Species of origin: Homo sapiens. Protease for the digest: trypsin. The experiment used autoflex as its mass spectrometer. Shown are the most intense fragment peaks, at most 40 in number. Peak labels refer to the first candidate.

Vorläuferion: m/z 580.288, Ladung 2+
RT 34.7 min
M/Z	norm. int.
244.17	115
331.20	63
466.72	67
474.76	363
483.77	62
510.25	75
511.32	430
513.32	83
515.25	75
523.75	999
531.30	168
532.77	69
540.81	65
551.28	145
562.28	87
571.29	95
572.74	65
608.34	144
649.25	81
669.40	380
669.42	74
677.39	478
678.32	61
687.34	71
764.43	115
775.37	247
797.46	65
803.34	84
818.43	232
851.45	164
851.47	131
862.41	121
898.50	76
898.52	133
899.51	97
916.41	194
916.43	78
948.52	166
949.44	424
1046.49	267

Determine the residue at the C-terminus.
K, lysine.

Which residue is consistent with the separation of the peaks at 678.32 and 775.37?
Spacing 97.05 -> proline (P), residue mass 97.05.

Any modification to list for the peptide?
Yes. On the peptide: phosphorylation on S6.

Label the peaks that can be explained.
y2 244.17; y9-NH3^2+ 466.72; y10-H3PO4^2+ 474.76; y5 511.32; y10^2+ 523.75; precursor-H3PO4^2+ 531.30; b6-H3PO4 551.28; precursor-H2O^2+ 571.29; b6 649.25; y7-H3PO4 677.39; y6 678.32; y8-H3PO4 764.43; y7 775.37; b8 803.34; b9-H3PO4 818.43; y9-H3PO4 851.47; y8 862.41; b9 916.41; y10-H3PO4 948.52; y9 949.44; y10 1046.49

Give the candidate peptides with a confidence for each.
{"LPSSPS(ph)PGLPK": "99%"}

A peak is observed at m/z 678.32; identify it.
The ion y6 gives the peak at m/z 678.32; it corresponds to the last 6 residues (SPGLPK), charge 1+.